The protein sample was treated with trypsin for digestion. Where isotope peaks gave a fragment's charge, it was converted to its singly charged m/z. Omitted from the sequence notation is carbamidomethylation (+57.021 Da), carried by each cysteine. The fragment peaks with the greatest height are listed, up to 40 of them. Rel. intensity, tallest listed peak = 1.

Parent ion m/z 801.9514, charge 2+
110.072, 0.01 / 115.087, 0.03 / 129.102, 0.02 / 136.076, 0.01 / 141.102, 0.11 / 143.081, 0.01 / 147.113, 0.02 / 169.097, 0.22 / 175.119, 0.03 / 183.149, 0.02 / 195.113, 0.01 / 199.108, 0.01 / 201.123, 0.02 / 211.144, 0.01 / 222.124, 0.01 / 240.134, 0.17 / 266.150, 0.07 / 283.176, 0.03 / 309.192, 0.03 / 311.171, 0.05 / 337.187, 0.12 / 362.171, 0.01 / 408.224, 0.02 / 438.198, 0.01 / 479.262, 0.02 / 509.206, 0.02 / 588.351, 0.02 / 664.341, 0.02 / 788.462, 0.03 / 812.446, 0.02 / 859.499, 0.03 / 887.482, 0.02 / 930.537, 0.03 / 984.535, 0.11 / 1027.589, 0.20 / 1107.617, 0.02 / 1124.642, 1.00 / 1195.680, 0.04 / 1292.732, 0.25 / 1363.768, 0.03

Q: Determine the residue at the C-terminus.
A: Arginine, symbol R.

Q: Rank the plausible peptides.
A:
* AAPAPAPPAASLAQLTR: 0.99

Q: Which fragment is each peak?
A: 1124.642 y11; 1292.732 y13; 169.097 internal-AP; 1027.589 y10; 240.134 b3; 337.187 internal-APAP; 141.102 internal-AP-CO; 266.150 internal-PAP; 311.171 b4; 1195.680 y12; 283.176 a4; 115.087 a2; 175.119 y1; 859.499 y8; 1363.768 y14; 788.462 y7; 930.537 y9; 408.224 b5; 1107.617 y11-NH3; 201.123 internal-SL; 479.262 b6; 588.351 y5; 143.081 b2; 195.113 internal-PP; 222.124 b3-H2O

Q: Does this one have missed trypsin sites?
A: It has none.

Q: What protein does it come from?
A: Nonsense-mediated mRNA decay factor SMG8 (LOC118269743, A0A9R0D5W7, Spodoptera frugiperda), residues 733 to 749.